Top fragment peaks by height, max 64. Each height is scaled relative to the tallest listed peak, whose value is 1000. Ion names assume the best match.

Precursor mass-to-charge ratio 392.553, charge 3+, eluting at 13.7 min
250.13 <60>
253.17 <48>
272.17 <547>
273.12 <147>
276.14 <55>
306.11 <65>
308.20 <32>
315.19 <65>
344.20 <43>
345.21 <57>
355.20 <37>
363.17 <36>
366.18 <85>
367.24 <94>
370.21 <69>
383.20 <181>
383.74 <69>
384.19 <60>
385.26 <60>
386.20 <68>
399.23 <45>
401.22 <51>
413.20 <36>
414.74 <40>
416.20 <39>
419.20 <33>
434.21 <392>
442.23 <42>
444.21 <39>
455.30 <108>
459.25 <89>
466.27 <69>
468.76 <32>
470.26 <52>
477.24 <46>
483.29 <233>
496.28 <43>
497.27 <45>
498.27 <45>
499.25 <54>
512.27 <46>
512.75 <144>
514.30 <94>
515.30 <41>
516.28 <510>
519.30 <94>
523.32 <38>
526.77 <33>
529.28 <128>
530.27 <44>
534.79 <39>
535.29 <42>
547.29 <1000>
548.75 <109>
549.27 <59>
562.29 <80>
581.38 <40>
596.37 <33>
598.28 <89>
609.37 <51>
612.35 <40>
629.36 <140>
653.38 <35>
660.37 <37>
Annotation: 250.13 (y5-NH3++); 273.12 (internal-GNT); 276.14 (b2+); 306.11 (internal-M(+15.99)SA); 315.19 (y6++); 345.21 (y3+); 363.17 (b3+); 370.21 (b4-CH4SO+); 386.20 (internal-LGNT); 401.22 (internal-GNTK); 416.20 (b4-H2O+); 419.20 (internal-M(+15.99)SAL); 434.21 (b4+); 442.23 (y4-NH3+); 459.25 (y4+); 483.29 (b5-CH4SO+); 498.27 (y5-H2O+); 499.25 (y5-NH3+); 516.28 (y5+); 519.30 (a5+); 529.28 (b5-H2O+); 530.27 (b5-NH3+); 547.29 (b5+); 596.37 (b6-CH4SO+); 629.36 (y6+); 660.37 (b6+)
Proposed peptides:
* KM(+15.99)SALLGNTKP, probability 99%
Modified residues: oxidation on M2; Chemical formula: C50H90N14O16S; Theoretical neutral mass: 1174.6380 Da; Cleavages seen: 7 of 10; Protein: Uncharacterized protein (MXAN_2454, Q1D9J9); Location: 50-60; Species: Myxococcus xanthus; Precursor neutral mass: 1174.637 Da; Peptide ends: one end was not made by the enzyme; Residues the ladder does not order: K1-M2, T9-P11

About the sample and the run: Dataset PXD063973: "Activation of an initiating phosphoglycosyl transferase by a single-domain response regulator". Sample species: Myxococcus xanthus DK 1622. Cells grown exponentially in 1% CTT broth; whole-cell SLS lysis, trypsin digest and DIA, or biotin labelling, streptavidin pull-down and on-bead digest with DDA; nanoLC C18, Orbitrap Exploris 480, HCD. Sample conditions: strain: DK1622 background; material: cells. Digestion enzyme: trypsin. Precursors were fragmented using HCD; instrument: Orbitrap Exploris 480.